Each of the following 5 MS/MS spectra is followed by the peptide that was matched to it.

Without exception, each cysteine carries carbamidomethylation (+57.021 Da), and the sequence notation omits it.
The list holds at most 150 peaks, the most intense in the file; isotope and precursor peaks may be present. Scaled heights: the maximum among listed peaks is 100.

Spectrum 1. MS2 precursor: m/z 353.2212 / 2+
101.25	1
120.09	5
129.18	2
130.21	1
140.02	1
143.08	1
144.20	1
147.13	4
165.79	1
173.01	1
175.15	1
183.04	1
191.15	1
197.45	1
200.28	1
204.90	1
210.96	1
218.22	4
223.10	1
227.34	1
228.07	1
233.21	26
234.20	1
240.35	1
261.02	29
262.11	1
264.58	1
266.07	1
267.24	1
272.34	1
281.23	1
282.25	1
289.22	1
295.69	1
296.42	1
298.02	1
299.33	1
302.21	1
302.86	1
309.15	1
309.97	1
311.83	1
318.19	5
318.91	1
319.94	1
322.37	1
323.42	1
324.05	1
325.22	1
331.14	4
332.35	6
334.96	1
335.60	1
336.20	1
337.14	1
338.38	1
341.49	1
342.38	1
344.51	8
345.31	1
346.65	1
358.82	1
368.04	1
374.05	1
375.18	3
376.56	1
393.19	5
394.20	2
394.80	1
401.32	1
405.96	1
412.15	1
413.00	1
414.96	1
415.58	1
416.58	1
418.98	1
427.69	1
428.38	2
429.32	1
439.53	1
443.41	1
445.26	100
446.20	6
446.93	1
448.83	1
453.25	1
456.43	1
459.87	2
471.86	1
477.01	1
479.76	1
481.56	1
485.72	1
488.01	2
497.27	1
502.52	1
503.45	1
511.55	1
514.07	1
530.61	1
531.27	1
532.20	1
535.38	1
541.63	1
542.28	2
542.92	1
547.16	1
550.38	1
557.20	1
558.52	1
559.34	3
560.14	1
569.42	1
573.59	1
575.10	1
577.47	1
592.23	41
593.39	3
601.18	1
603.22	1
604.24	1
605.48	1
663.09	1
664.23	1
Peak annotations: 445.26 -> y(5), 592.23 -> y(6), 261.02 -> y(3) or b(2), 233.21 -> a(2), 446.20 -> y(5) M+1, 332.35 -> y(4), 120.09 -> imm(F), 147.13 -> y(1), 559.34 -> b(6), 593.39 -> y(6) M+1, 129.18 -> y(1)-18, 560.14 -> b(6) M+1
Sequences that fit: {"LFLAGGK": 0.99}
Modifications: none | Intensity explained: 74% | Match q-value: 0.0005 | Neutral mass: 704.428 Da

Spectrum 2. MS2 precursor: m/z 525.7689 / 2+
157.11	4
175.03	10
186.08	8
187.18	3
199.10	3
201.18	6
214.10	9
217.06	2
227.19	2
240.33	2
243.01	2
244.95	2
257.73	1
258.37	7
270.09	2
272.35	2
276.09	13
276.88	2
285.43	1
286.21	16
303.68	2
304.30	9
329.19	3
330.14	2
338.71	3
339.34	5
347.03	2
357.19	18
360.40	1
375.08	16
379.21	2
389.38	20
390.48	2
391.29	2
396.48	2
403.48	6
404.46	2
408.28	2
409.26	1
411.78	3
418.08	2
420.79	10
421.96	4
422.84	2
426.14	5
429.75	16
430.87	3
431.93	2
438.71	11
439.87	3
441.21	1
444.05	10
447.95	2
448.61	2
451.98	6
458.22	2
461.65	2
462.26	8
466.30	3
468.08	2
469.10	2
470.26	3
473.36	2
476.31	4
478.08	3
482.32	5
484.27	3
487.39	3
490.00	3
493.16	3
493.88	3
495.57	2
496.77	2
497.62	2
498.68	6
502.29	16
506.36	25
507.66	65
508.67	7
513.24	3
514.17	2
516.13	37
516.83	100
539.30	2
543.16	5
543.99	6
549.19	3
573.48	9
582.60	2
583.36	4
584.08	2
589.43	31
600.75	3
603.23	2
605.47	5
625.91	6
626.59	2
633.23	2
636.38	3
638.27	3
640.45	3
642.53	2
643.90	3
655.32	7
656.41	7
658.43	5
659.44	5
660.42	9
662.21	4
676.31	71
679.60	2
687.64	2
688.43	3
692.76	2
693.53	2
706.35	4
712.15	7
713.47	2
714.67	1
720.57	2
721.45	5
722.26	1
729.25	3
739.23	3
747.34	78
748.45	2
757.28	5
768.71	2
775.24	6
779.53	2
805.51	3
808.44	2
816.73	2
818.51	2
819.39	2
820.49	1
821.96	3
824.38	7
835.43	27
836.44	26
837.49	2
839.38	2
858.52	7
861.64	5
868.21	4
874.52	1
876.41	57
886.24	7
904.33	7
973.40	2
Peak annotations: 516.83 -> prec-18(2+), 747.34 -> y(7), 676.31 -> y(6), 876.41 -> y(8), 589.43 -> y(5), 389.38 -> y(3), 357.19 -> b(4)-18, 375.08 -> b(4), 429.75 -> y(8)-18(2+), 286.21 -> y(5)-18(2+) or b(3)-18, 502.29 -> y(4), 276.09 -> y(2) or a(3), 438.71 -> y(8)(2+), 175.03 -> b(2), 444.05 -> b(5)-18, 462.26 -> b(5), 904.33 -> b(9), 775.24 -> b(8), 757.28 -> b(8)-18, 157.11 -> b(2)-18, 662.21 -> b(7), 484.27 -> y(4)-18, 549.19 -> b(6), 748.45 -> y(7) M+1, 390.48 -> y(3) M+1
Sequences that fit: {"SSEASSLLEK": 0.99}
Modifications: none | Intensity explained: 48% | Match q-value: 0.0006 | Neutral mass: 1049.523 Da

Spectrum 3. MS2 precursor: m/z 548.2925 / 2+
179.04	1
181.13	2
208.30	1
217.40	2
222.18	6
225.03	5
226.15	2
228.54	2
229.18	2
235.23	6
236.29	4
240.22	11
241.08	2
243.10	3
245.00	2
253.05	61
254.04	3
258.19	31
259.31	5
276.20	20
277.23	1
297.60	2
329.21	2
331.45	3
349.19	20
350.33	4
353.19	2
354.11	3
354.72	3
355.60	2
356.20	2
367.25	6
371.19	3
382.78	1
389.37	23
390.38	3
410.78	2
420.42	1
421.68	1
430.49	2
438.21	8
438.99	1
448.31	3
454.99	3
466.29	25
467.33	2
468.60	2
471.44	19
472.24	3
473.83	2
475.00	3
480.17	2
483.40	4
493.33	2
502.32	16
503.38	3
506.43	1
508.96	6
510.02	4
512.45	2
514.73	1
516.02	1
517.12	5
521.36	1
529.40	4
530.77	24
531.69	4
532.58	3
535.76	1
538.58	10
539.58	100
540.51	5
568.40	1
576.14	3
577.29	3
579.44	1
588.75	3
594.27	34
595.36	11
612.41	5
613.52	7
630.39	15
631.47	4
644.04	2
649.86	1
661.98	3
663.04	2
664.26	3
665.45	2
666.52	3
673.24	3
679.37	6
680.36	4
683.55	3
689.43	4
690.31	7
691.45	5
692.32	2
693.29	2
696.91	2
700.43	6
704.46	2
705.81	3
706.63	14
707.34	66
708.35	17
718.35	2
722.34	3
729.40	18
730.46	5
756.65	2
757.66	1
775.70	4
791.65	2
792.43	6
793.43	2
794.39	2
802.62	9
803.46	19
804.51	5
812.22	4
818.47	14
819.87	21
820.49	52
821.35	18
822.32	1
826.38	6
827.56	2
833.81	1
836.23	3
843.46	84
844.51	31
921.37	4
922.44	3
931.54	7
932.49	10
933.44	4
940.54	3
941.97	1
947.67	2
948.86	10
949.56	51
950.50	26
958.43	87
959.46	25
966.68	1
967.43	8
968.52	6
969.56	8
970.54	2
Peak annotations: 539.58 -> prec-18(2+), 958.43 -> y(8), 843.46 -> y(7), 707.34 -> b(6), 253.05 -> b(2), 820.49 -> b(7), 949.56 -> b(8), 594.27 -> b(5), 258.19 -> y(2)-18, 844.51 -> y(7) M+1, 950.50 -> b(8) M+1, 959.46 -> y(8) M+1, 466.29 -> b(4), 389.37 -> y(3), 349.19 -> b(3)-18, 276.20 -> y(2), 803.46 -> b(7)-17, 821.35 -> b(7) M+1, 729.40 -> y(6), 708.35 -> b(6) M+1, 502.32 -> y(4), 630.39 -> y(5), 595.36 -> b(5) M+1, 932.49 -> b(8)-17, 438.21 -> a(4), 931.54 -> b(8)-18, 690.31 -> b(6)-17, 730.46 -> y(6) M+1, 612.41 -> y(5)-18, 804.51 -> b(7)-17 M+1, 689.43 -> b(6)-18, 350.33 -> b(3)-18 M+1, 933.44 -> b(8)-17 M+1, 631.47 -> y(5) M+1, 503.38 -> y(4) M+1, 577.29 -> b(5)-17, 390.38 -> y(3) M+1, 940.54 -> y(8)-18, 371.19 -> y(3)-18, 467.33 -> b(4) M+1
Sequences that fit: {"HDNVQLLEK": 0.99}
Modifications: none | Intensity explained: 69% | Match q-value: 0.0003 | Neutral mass: 1094.570 Da

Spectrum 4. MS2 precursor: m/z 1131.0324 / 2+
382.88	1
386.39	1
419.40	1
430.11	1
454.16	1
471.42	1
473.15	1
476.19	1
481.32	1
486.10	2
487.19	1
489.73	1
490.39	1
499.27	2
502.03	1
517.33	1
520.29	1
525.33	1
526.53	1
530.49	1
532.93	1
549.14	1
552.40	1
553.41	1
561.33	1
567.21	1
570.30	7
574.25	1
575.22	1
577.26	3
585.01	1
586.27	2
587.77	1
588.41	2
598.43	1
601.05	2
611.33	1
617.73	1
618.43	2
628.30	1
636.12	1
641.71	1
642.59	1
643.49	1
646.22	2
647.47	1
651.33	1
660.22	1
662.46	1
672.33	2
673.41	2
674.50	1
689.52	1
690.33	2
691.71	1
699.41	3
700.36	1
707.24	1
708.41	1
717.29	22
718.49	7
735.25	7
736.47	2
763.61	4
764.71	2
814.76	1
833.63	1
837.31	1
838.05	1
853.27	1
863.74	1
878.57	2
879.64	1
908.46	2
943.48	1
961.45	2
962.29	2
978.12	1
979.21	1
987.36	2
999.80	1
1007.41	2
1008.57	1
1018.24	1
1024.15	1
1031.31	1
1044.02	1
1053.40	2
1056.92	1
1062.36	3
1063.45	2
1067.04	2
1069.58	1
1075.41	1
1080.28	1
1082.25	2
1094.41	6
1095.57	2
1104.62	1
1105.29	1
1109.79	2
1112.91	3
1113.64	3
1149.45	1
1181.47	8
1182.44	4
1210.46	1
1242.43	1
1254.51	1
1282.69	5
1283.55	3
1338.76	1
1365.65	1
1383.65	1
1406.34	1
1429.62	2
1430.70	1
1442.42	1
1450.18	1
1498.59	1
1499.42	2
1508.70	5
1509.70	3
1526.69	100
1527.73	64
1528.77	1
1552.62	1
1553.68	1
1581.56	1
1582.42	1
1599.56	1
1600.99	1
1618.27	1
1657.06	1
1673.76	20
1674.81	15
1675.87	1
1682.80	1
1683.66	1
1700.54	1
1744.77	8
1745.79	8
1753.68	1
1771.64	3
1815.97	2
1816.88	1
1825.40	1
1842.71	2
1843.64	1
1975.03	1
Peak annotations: 1526.69 -> y(14), 1527.73 -> y(14) M+1, 717.29 -> b(8)-18, 1673.76 -> y(15), 1674.81 -> y(15) M+1, 1745.79 -> y(16) M+1, 1744.77 -> y(16), 1181.47 -> y(11), 570.30 -> b(7)-18, 735.25 -> b(8), 1094.41 -> y(10), 1508.70 -> y(14)-18, 1282.69 -> y(12), 1182.44 -> y(11) M+1, 1283.55 -> y(12) M+1, 1771.64 -> b(18), 1062.36 -> b(11)-18, 1095.57 -> y(10) M+1, 1053.40 -> y(20)(2+), 961.45 -> b(10)-18, 1815.97 -> y(17), 1063.45 -> b(11)-18 M+1, 962.29 -> b(10)-18 M+1, 1816.88 -> y(17) M+1
Sequences that fit: {"VGMGTAAFPFTSSEDTTAAMLR": 0.99}
Modifications: none | Intensity explained: 67% | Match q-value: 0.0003 | Neutral mass: 2260.050 Da

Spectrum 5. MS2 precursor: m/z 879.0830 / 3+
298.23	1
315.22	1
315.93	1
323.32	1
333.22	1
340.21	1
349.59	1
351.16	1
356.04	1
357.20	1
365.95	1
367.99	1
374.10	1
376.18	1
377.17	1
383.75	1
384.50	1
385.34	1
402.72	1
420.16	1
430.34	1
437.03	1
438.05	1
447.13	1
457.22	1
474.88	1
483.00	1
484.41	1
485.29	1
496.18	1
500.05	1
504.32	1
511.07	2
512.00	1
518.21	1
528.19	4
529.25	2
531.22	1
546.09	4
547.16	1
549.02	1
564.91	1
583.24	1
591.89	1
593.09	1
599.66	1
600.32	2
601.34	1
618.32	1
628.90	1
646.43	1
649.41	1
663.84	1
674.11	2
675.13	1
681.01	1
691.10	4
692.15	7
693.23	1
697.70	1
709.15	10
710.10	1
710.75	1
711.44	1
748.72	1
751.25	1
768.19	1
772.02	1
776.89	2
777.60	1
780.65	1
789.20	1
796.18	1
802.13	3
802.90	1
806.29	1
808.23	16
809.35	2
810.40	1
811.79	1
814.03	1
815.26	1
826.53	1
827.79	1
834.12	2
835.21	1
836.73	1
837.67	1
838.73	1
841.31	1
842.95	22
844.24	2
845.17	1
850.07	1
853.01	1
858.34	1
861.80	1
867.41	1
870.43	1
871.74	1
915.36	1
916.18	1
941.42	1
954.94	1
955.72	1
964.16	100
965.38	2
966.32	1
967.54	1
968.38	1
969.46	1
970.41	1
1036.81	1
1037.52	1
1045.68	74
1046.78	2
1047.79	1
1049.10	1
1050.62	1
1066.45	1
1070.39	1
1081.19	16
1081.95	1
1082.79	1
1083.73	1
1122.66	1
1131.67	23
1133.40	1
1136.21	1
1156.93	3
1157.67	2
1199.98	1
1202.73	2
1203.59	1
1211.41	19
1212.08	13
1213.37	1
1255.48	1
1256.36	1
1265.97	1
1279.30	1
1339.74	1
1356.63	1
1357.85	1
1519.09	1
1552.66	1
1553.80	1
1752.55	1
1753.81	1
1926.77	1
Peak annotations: 964.16 -> y(18)(2+), 1045.68 -> y(19)(2+), 1131.67 -> y(21)(2+), 1211.41 -> y(22)(2+), 1081.19 -> y(20)(2+), 808.23 -> y(22)(3+), 709.15 -> b(6), 692.15 -> b(6)-17, 528.19 -> b(5)-18, 546.09 -> b(5), 802.13 -> y(22)-18(3+), 1202.73 -> y(22)-18(2+), 776.89 -> y(15)(2+), 834.12 -> y(16)(2+), 529.25 -> b(5)-18 M+1, 693.23 -> b(6)-17 M+1, 710.10 -> b(6) M+1, 547.16 -> b(5) M+1
Sequences that fit: {"NVCTAYPYNPVTGQCAAGNLAHTR": 0.90}
Modifications: only the fixed ones | Intensity explained: 73% | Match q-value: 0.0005 | Neutral mass: 2634.227 Da

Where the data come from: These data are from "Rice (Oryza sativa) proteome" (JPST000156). Organism(s): Oryza sativa. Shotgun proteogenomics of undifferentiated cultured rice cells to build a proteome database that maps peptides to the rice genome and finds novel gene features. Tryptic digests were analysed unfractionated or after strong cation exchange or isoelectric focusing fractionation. Peptides were generated by digestion with trypsin. Spectra from LTQ Orbitrap. Low-resolution MS/MS; allow 0.5 m/z on fragment masses.